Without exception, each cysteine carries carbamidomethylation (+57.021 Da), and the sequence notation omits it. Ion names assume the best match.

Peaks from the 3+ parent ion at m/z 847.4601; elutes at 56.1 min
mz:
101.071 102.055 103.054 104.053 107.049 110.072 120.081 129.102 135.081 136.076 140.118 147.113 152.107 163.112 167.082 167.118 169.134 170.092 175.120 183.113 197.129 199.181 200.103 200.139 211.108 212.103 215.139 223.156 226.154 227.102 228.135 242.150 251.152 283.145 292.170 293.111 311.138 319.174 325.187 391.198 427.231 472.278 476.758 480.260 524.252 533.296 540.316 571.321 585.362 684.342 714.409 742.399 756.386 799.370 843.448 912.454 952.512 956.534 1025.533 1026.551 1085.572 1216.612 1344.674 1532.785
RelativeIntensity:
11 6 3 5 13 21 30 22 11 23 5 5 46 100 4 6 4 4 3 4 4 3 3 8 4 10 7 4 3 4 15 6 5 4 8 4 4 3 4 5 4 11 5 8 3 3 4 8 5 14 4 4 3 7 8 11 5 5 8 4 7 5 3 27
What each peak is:
y1 +K: 147.113
y3 +K(cr)E: 472.278
y4 +L: 585.362
y5 +E: 714.409
y6 +E: 843.448
y7 +I: 956.534
y8 +E: 1085.572
y9 +M: 1216.612
y10 +Q: 1344.674
b2 +VQ: 228.135
b4 +QA: 427.231
b5 +I: 540.316
b7 +DT: 756.386
y1-H2O: 129.102
b2-NH3: 211.108
b9-H2O: 952.512
a2: 200.139
imm Q: 101.071
imm E: 102.055
imm M: 104.053
Potential peptides:
1) VQQAIDTITLLQMEIEELK(cr)EK (0.90)
2) VQQAIDTITLLQMEIEELKEK(cr) (0.10)
Calculated monoisotopic mass: 2539.3455 Da
Error: +5.1 ppm
Backbone bonds with an ion: 13 of 20
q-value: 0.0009
Taxon: Escherichia coli
Neutral mass: 2539.358 Da
Order not shown by the fragments: V1-Q2, Q3-A4, D6-T7, I8-L11, K19-E20

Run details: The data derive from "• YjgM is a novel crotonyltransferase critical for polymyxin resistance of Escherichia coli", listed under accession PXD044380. Derived from Escherichia coli. Whole-cell protein digested with trypsin; crotonyl-lysine peptides enriched with anti-crotonyl resin; nanoLC on a 15 cm C18 column with a 40 min gradient; NSI Q Exactive Plus MS/MS. The sample: material: whole-cell protein; genotype: wild type; extract: crotonyl-lysine peptide enrichment. Proteins were proteolysed with trypsin. Fragmentation by HCD.